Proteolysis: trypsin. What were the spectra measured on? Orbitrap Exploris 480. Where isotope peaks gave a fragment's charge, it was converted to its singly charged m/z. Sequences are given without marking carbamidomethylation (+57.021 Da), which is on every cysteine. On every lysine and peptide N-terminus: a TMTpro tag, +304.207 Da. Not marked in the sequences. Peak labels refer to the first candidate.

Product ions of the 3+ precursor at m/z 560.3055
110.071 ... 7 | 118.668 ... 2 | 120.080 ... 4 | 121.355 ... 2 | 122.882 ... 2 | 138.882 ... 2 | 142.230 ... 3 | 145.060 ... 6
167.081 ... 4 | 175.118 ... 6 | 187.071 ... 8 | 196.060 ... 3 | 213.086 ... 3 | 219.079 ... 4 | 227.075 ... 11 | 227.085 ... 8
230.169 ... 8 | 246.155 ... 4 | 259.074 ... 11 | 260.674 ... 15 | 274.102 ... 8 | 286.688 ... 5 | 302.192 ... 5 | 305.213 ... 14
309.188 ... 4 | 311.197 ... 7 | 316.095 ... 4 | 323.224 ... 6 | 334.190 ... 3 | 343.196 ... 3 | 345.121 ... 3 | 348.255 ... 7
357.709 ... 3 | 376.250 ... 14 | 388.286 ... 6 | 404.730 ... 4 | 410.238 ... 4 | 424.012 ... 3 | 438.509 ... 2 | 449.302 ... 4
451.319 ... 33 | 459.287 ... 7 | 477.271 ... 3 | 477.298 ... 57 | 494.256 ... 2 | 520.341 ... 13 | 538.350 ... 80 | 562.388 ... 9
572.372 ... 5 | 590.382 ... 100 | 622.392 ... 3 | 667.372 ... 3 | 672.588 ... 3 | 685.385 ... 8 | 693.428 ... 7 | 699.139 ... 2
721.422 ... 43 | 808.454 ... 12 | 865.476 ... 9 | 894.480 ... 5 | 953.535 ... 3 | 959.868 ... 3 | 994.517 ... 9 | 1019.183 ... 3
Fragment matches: 145.060: int. SG, 187.071: int. GE, 219.079: int. MS, 260.674: y2-H2O++, 274.102: int. SGE, 305.213: intact tag, 311.197: y3-CH4SO++, 334.190: y3-H2O++, 343.196: y3++, 348.255: a1, 376.250: b1, 449.302: a2, 451.319: y1, 459.287: b2-H2O, 477.298: b2, 520.341: y2-H2O, 538.350: y2, 562.388: a3, 572.372: b3-H2O, 590.382: b3, 667.372: y3-H2O, 685.385: y3, 693.428: a4, 721.422: b4, 808.454: b5, 865.476: b6, 894.480: y6-CH4SO, 994.517: b7
Likeliest peptide: ATLMSGEM(ox)SK
Estimated confidence: 99%
PTMs: oxidation on M8
Molecular formula: C58[13C]14H125N13[15N]4O23S2
Calculated mass: 1677.8927 Da
Mass error: +1.2 ppm
Bonds covered: 9 of 9
Neutral mass: 1677.895 Da
Order not shown by the fragments: none